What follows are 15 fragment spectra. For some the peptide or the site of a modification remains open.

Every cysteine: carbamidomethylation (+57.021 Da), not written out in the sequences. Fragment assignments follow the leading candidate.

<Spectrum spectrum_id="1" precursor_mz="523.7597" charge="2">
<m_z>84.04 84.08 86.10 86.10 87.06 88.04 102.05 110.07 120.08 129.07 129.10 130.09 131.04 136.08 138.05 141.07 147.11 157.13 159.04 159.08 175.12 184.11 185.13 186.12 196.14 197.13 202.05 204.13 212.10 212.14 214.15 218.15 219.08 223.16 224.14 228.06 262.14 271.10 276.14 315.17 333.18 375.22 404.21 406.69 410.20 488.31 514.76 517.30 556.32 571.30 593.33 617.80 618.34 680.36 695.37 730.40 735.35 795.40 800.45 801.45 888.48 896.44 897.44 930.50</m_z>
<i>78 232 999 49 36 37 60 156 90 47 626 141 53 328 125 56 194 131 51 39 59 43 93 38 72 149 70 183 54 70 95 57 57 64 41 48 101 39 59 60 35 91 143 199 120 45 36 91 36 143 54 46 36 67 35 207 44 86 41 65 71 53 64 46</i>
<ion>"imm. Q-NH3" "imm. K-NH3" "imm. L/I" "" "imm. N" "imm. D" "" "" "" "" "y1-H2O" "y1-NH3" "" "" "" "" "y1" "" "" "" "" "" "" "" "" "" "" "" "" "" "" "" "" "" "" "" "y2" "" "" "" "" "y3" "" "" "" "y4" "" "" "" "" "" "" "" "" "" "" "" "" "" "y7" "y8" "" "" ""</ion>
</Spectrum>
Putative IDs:
* (+42.01)-DSANQILDK at M+1 [fairly confident]
Elemental formula: C43H72N12O18
Calculated monoisotopic mass: 1044.5088 Da
Neutral mass: 1045.505 Da (M+1 peak)

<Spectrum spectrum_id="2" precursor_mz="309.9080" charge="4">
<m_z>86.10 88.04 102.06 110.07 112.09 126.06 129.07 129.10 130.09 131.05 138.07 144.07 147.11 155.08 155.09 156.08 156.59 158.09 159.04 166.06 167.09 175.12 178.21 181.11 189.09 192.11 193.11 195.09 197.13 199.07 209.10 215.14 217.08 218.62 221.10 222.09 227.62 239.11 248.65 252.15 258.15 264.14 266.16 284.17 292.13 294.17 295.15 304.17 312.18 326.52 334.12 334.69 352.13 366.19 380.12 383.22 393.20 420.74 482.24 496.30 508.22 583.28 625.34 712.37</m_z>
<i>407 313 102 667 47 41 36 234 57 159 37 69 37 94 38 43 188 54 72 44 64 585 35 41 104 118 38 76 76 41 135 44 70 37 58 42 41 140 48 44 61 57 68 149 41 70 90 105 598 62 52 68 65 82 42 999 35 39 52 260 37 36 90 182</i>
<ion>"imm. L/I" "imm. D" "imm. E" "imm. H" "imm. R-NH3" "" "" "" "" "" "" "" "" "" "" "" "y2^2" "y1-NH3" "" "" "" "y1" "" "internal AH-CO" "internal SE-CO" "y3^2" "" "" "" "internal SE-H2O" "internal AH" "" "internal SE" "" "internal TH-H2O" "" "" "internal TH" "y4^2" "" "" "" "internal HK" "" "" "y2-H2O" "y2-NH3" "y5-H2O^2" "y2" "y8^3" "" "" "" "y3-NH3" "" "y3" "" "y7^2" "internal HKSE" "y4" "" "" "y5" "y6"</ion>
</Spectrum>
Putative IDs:
* (+42.01)-DTHKSEIAHR at M+1 [fairly confident]
Elemental formula: C51H82N18O18
Calculated monoisotopic mass: 1234.6054 Da
Neutral mass: 1235.603 Da (M+1 peak)

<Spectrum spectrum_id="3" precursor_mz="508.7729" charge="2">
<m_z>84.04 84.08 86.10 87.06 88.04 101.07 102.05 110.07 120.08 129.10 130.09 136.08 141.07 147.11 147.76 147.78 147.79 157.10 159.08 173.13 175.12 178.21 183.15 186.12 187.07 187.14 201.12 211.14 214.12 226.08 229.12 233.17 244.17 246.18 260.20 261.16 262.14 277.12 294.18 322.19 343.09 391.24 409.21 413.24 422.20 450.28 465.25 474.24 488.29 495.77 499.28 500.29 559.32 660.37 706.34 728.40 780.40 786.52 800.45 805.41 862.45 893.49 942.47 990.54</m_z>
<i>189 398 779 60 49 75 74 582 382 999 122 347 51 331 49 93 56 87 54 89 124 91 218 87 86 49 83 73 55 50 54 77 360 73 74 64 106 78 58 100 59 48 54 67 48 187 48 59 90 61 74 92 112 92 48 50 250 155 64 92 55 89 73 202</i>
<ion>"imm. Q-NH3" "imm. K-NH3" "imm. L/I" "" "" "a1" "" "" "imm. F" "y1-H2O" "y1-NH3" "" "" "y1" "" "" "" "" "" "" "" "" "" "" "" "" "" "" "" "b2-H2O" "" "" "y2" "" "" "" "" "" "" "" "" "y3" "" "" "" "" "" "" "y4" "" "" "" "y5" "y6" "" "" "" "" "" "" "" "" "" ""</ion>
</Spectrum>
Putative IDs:
* QN(+0.98)LTAPFPK [fairly confident]
* Q(+0.98)NLTAPFPK [doubtful]
The fragments leave the site open.
Elemental formula: C47H73N11O14
Calculated monoisotopic mass: 1015.5338 Da
Neutral mass: 1015.531 Da

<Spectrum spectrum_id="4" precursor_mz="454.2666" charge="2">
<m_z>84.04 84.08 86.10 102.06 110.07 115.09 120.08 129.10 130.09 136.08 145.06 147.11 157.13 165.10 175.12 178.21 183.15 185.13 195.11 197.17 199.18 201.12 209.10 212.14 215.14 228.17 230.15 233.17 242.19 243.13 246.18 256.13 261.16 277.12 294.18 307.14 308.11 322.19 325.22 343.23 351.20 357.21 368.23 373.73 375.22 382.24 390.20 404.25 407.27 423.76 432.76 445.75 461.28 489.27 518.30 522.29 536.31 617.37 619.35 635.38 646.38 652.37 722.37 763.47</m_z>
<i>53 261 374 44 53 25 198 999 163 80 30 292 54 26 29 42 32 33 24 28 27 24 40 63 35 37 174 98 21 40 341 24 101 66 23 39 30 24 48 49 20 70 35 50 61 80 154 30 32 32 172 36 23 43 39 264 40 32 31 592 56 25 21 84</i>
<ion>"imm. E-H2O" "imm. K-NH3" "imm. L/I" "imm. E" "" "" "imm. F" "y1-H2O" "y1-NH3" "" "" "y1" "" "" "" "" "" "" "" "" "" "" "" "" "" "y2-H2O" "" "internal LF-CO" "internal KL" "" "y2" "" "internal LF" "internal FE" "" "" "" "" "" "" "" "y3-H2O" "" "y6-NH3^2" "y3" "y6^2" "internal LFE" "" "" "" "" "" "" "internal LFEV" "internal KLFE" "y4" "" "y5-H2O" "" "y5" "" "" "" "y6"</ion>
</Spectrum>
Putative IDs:
* (+42.01)-TKLFEVK at M+1 [fairly confident]
Elemental formula: C43H71N9O12
Calculated monoisotopic mass: 905.5222 Da
Neutral mass: 906.519 Da (M+1 peak)

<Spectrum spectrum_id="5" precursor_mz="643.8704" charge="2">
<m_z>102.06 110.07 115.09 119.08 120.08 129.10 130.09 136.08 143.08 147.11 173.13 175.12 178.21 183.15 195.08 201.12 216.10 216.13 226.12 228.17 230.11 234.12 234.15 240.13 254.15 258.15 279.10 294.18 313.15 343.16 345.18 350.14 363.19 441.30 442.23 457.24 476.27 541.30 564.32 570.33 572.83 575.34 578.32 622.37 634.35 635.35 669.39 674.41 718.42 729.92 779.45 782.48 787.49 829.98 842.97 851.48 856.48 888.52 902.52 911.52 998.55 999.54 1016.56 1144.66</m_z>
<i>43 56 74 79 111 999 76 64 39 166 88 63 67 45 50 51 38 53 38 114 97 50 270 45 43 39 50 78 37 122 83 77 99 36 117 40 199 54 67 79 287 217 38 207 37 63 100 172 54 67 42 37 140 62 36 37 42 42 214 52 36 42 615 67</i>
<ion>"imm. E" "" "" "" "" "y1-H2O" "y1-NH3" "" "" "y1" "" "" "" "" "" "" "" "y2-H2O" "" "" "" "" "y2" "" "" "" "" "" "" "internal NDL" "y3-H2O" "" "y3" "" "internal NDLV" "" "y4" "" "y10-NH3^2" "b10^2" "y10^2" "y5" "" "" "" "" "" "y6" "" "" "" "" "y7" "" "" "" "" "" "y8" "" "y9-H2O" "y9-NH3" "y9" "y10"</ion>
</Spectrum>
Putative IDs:
* (+42.01)-VKNDLVVLESK at M+1 [fairly confident]
Elemental formula: C57H100N14O19
Calculated monoisotopic mass: 1284.7289 Da
Neutral mass: 1285.726 Da (M+1 peak)

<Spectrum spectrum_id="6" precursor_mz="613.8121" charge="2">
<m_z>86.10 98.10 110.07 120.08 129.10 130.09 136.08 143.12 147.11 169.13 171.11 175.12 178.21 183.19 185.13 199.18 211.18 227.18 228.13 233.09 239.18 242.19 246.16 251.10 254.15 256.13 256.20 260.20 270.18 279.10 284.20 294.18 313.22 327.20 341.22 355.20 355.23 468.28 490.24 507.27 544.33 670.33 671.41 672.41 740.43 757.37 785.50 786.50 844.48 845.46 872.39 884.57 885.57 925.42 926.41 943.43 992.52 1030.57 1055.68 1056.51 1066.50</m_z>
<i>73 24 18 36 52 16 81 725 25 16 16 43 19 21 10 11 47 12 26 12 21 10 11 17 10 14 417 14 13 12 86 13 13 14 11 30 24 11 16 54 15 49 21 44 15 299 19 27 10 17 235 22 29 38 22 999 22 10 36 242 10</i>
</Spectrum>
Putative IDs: unknown
Neutral mass: 1225.610 Da

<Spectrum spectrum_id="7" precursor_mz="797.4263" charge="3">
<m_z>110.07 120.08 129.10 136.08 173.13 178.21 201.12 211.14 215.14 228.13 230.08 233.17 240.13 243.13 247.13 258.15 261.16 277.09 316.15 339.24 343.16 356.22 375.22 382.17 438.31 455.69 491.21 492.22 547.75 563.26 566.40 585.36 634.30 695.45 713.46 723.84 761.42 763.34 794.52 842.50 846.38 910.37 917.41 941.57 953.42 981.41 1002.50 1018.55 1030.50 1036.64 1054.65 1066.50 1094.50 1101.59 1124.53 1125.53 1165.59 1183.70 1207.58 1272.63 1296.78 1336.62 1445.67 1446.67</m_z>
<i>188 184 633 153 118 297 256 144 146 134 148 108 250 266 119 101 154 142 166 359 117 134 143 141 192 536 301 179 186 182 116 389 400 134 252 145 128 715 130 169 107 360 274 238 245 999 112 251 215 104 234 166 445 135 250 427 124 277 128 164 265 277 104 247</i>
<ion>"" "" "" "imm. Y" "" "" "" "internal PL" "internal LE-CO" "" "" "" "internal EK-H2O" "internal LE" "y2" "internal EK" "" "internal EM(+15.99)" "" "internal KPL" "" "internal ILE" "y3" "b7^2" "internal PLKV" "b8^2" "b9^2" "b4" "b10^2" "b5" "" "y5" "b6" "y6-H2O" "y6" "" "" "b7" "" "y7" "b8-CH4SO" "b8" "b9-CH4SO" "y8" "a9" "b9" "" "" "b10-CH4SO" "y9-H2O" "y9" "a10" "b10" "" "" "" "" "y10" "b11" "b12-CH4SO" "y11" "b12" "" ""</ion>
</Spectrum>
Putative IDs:
* RYGDAAEM(+15.99)AILELVEKPLKVE [confident]
Elemental formula: C106H176N26O34S
Calculated monoisotopic mass: 2389.2563 Da
Neutral mass: 2389.257 Da

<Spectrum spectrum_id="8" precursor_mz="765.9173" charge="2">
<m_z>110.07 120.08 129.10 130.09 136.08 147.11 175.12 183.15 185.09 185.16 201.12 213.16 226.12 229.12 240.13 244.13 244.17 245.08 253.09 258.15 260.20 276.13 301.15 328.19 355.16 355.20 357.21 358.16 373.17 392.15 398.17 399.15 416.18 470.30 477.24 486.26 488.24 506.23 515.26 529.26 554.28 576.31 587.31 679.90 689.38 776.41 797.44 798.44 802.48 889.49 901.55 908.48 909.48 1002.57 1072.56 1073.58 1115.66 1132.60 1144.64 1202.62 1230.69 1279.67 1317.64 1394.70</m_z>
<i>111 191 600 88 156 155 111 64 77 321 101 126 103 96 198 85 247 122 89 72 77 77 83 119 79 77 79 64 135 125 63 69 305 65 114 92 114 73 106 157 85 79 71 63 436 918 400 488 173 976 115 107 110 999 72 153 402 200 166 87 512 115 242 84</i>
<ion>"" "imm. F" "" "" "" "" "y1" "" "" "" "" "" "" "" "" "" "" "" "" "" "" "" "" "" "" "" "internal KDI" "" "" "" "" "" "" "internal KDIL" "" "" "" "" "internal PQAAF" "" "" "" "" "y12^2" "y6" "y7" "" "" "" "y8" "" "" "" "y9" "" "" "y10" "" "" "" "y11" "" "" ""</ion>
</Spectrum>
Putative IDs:
* (+42.01)-EKDILISPQAAFR at M+1 [fairly confident]
Elemental formula: C69H112N18O21
Calculated monoisotopic mass: 1528.8249 Da
Neutral mass: 1529.820 Da (M+1 peak)

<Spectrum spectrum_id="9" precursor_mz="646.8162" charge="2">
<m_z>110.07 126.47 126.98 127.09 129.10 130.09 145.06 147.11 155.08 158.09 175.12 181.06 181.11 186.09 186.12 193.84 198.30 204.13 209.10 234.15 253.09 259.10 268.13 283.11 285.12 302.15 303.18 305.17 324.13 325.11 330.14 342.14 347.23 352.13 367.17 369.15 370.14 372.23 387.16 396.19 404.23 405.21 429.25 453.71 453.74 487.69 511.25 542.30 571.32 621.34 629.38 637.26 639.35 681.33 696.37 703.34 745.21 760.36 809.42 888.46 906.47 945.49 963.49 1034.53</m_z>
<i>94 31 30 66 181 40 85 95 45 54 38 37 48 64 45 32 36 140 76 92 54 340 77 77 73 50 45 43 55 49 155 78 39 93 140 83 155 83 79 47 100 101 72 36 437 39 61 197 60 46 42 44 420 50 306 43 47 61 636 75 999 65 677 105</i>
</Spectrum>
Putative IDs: not identified
Neutral mass: 1291.618 Da

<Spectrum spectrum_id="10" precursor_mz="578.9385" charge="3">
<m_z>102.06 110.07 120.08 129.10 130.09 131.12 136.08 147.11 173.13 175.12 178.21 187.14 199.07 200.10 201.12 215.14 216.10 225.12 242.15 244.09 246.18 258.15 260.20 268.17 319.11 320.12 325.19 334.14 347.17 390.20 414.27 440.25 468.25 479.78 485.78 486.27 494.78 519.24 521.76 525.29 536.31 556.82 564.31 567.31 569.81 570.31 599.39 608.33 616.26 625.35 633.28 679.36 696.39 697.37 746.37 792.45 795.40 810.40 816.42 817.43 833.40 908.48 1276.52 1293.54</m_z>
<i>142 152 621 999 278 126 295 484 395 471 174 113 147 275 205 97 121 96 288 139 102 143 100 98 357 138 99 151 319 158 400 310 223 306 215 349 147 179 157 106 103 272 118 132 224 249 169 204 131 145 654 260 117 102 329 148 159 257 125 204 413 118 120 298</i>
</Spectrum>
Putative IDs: none found
Neutral mass: 1733.794 Da

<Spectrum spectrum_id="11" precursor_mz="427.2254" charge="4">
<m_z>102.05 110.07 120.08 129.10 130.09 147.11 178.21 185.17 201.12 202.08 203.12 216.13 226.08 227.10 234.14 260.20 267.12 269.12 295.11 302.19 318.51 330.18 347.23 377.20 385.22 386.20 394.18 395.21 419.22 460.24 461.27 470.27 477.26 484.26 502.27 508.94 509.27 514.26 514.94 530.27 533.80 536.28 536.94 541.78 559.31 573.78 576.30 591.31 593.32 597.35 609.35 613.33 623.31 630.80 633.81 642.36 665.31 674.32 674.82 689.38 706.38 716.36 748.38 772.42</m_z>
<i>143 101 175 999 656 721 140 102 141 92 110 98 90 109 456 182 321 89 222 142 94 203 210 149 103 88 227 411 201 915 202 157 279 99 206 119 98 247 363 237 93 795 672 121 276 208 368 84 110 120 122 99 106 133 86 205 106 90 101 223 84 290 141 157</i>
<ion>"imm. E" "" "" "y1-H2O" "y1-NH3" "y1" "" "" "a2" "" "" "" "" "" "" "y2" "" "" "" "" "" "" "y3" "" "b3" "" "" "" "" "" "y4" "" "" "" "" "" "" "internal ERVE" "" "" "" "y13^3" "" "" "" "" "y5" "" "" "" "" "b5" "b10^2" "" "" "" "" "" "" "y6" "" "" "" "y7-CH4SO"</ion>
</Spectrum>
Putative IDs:
* VERVEKEM(+15.99)LDNSLK [confident]
Elemental formula: C71H124N20O26S
Calculated monoisotopic mass: 1704.8716 Da
Neutral mass: 1704.872 Da

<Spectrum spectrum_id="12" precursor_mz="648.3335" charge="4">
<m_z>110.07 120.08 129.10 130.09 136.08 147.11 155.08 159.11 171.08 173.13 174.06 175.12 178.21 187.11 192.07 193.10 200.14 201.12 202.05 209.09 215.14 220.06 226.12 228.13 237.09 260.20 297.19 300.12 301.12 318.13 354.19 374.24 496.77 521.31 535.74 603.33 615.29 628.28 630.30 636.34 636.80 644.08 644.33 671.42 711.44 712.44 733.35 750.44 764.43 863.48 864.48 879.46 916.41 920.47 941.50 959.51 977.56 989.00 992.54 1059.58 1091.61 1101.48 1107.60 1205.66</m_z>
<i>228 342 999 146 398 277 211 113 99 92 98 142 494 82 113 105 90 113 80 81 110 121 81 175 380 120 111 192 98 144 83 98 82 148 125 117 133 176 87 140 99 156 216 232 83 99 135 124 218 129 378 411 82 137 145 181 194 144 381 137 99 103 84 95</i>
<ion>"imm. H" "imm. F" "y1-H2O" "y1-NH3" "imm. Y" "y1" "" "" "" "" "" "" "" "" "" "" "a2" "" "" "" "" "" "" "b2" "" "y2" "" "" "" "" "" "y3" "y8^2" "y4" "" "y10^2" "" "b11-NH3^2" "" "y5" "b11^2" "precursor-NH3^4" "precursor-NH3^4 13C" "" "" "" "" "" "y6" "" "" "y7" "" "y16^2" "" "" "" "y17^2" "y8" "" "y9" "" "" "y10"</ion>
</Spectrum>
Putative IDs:
* (+42.01)-KGLICHGYDAN(+0.98)LNVLDKDFNLK [tentative]
* (+42.01)-KGLICHGYDANLNVLDKDFNLK at M+1 [tentative]
Either deamidation, or the instrument picked a heavier isotope.
Neutral mass: 2589.305 Da

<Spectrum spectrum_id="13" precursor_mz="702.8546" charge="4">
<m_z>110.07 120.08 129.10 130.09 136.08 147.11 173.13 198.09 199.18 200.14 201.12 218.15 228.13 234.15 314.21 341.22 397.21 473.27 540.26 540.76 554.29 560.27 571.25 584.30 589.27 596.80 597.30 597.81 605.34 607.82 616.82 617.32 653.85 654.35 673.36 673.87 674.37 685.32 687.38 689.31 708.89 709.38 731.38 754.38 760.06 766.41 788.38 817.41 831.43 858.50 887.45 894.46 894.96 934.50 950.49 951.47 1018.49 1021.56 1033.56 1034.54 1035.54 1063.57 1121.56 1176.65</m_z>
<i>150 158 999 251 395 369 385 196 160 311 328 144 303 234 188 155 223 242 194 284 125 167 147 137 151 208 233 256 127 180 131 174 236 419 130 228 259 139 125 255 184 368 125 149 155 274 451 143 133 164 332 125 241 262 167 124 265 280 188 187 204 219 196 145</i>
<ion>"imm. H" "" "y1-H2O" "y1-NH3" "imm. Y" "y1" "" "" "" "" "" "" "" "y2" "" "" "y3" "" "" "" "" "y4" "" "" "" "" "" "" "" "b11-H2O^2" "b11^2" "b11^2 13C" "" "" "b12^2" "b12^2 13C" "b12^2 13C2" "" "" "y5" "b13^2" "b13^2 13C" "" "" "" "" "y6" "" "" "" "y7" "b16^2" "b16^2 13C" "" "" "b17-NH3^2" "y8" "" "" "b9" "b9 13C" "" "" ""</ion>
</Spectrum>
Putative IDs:
* KHAPSRDEIPTLANEQMVVEYYSK at M+3 [leaning]
* KHAPSRDEIPTLAN(+0.98)EQMVVEYYSK at M+2 [doubtful]
Either deamidation, or the instrument picked a heavier isotope.
Neutral mass: 2807.389 Da (M+3 peak)

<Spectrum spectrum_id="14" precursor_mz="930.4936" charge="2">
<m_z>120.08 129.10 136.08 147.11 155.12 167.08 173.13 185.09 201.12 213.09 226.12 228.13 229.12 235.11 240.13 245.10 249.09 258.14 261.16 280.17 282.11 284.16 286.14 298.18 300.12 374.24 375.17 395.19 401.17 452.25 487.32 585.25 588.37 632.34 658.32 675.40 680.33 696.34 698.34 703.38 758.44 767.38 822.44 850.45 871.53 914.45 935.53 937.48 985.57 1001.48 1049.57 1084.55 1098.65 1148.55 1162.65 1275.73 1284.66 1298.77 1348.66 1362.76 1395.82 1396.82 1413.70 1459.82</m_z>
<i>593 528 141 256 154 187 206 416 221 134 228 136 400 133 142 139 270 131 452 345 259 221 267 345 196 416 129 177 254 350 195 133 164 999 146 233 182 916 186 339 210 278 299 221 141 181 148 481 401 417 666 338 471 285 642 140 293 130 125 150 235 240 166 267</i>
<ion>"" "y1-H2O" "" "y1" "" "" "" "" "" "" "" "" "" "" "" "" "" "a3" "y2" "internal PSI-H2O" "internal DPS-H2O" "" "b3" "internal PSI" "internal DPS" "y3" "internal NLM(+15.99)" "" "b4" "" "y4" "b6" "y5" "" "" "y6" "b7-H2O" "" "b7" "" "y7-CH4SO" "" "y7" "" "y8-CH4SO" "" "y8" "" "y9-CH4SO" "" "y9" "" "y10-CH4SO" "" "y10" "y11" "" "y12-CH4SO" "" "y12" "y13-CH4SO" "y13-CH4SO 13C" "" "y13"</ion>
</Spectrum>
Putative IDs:
* GDIDPSIINLM(+15.99)STILNK [confident]
Elemental formula: C80H138N20O28S
Calculated monoisotopic mass: 1858.9710 Da
Neutral mass: 1858.973 Da

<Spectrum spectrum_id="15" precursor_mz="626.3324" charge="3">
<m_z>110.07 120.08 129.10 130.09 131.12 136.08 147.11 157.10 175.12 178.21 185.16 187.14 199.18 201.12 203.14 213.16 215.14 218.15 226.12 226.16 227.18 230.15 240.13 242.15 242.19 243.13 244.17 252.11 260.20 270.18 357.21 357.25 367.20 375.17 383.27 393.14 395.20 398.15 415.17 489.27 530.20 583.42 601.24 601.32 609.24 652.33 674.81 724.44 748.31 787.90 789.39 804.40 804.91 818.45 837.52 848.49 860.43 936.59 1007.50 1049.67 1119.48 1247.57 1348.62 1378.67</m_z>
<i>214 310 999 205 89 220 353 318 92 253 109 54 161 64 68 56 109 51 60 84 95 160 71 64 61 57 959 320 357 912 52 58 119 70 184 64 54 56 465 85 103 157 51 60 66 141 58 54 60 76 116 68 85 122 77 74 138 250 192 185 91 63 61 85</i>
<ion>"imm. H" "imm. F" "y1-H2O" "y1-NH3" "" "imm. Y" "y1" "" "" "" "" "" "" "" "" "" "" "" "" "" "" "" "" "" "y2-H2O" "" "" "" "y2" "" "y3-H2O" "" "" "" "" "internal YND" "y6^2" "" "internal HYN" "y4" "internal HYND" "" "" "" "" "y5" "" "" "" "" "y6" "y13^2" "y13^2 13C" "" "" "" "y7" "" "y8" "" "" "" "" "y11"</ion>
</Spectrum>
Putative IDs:
* (+42.01)-LITKEEIFAHYNDLK at M+1 [confident]
Elemental formula: C87H134N20O26
Calculated monoisotopic mass: 1874.9778 Da
Neutral mass: 1875.975 Da (M+1 peak)

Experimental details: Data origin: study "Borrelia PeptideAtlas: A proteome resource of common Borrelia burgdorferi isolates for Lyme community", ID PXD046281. The sample under study is from Borreliella burgdorferi. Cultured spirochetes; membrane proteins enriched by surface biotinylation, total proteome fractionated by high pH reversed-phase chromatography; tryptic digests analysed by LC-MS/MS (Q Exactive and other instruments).